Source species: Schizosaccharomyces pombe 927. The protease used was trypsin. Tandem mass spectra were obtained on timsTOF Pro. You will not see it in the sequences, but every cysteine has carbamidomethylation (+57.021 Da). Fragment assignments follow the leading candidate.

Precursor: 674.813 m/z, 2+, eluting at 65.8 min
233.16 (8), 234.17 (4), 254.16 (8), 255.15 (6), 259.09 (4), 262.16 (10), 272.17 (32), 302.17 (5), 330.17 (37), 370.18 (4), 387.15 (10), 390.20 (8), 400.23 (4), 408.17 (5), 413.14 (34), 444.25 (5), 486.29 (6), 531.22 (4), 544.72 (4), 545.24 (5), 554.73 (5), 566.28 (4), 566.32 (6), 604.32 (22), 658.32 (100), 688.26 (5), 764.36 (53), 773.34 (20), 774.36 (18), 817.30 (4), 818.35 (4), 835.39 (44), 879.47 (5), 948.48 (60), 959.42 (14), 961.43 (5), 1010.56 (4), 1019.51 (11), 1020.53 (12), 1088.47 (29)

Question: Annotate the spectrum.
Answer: {"y2+": 272.17, "y6+": 658.32, "y7+": 773.34, "y8+": 959.42, "y9+": 1088.47, "b3+": 390.20, "a2+": 233.16}

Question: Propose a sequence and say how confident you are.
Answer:
#1 FIEWDPSSDPR (99%)
Probable co-eluting peptide: TDIALACGFQPR [z=2] - b3+ 330.17, y3+ 400.23, y5+ 604.32, y6+ 764.36, y7+ 835.39, y8+ 948.48, y9+ 1019.51